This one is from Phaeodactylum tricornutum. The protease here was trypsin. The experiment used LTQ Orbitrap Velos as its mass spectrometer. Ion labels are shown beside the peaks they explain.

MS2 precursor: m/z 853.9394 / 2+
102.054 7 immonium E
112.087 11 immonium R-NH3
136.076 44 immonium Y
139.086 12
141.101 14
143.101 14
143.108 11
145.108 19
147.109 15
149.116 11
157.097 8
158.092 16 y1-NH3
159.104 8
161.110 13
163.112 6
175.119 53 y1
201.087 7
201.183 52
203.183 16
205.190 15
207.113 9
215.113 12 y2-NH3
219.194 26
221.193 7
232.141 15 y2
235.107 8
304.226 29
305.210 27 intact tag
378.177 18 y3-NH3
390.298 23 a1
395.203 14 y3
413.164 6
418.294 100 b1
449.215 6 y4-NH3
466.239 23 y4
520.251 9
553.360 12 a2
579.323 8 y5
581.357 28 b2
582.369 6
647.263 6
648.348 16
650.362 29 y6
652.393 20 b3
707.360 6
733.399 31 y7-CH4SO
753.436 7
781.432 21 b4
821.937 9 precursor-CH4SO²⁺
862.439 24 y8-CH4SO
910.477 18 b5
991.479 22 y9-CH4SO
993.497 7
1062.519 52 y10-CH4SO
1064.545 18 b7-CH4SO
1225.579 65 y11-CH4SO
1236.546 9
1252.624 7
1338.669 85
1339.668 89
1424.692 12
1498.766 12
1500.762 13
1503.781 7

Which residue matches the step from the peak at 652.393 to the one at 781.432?
Observed 129.039, residue mass 129.043, matched to glutamate (E).

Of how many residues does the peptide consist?
12 residues in total.

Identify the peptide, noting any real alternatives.
[+304.2054]-LYAEEM[+15.9949]ALAYGR
Confidence: 99%